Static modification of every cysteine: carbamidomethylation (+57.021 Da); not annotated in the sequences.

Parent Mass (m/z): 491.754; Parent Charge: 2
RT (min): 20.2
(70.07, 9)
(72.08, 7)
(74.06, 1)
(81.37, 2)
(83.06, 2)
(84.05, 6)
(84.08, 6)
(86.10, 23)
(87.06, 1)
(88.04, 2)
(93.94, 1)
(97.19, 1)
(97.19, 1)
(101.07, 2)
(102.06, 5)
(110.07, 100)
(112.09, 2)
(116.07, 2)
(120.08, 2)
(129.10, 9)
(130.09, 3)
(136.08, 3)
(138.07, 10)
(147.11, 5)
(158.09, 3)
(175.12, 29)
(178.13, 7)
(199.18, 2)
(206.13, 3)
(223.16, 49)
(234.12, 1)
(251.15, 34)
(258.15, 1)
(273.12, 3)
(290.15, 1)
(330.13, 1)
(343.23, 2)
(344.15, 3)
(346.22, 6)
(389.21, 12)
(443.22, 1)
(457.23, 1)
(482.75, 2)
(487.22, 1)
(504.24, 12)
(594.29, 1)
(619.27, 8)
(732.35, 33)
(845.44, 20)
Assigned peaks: 175.12 = y1 +R; 290.15 = y2 +D; 389.21 = y3 +V; 504.24 = y4 +D; 619.27 = y5 +D; 732.35 = y6 +L; 845.44 = y7 +L; 251.15 = b2 +HL; 594.29 = b5 +LDD; 158.09 = y1-NH3; 273.12 = y2-NH3; 487.22 = y4-NH3; 346.22 = b3-H2O; 223.16 = a2; 482.75 = precursor-H2O++; 330.13 = internal DDV; 344.15 = internal LDD; 443.22 = internal LDDV; 457.23 = internal LLDD; 72.08 = imm(V); 86.10 = imm(L/I); 88.04 = imm(D); 110.07 = imm(H); 112.09 = imm(R-NH3)
Top candidate: HLLDDVDR
Chance of being right: 0.99
Cleavages seen: 7 of 7 | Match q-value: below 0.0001 | Protein match: Heat shock protein 20.5 (Q0ZLZ4) | Measured neutral mass: 981.493 Da | Order taken from the database: none

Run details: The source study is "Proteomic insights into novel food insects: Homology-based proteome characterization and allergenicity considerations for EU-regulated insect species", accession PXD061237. Sample details: material: dried whole insect powder. The protease here was trypsin. MS used: Q Exactive HF.